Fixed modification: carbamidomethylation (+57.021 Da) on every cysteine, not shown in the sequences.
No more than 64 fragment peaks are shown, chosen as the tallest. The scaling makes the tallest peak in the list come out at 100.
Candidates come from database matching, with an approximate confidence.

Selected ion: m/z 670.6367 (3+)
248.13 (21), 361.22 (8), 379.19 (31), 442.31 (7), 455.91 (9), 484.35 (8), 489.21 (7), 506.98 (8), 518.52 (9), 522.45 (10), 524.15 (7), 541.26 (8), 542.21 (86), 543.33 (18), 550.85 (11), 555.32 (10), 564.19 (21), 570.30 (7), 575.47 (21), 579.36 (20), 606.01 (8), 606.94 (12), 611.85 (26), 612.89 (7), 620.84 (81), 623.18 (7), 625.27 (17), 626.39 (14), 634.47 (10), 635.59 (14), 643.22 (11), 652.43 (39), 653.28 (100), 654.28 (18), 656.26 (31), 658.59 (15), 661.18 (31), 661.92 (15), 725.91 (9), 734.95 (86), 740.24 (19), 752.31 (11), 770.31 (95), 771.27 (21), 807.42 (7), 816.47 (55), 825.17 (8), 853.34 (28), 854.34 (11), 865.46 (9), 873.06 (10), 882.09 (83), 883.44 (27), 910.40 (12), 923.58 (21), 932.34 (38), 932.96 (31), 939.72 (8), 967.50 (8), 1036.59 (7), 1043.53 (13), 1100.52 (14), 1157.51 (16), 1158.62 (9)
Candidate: N(deam)HATAEDLGGCLVEYMTK, strong
Modifications: deamidation on N1; Formula: C84H132N22O31S2; Calculated mass: 2008.8870 Da; Error: +0.6 ppm; Matched intensity: 77%; Bond coverage: 11 of 17; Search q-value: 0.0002; Neutral mass: 2008.888 Da
What each peak is: [(248.13, "y2"), (361.22, "y3-H2O"), (379.19, "y3"), (442.31, "y7++"), (455.91, "b9++"), (484.35, "b10++"), (522.45, "y8++"), (524.15, "y4-H2O"), (542.21, "y4"), (543.33, "y4 isotope"), (550.85, "y9++"), (555.32, "b11-H2O++"), (564.19, "b11++"), (570.30, "y10-H2O++"), (579.36, "y10++"), (611.85, "b12-H2O++"), (620.84, "b12++"), (625.27, "b6"), (653.28, "y5-H2O"), (725.91, "b14-H2O++"), (734.95, "b14++"), (740.24, "b7"), (752.31, "y6-H2O"), (770.31, "y6"), (771.27, "y6 isotope"), (807.42, "b15-H2O++"), (816.47, "b15++"), (853.34, "b8"), (854.34, "b8 isotope"), (865.46, "y7-H2O"), (873.06, "b16-H2O++"), (882.09, "b16++"), (883.44, "y7"), (910.40, "b9"), (923.58, "b17-H2O++"), (932.34, "b17++"), (967.50, "b10"), (1043.53, "y8"), (1100.52, "y9"), (1157.51, "y10"), (1158.62, "y10 isotope")]

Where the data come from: The origin of the sample is Rattus norvegicus. Recorded for this sample: strain: Brown Norway; material: retina. The digesting enzyme was trypsin. Spectra were acquired on LTQ Orbitrap Velos. MS2 resolution: low (0.5 m/z tolerance).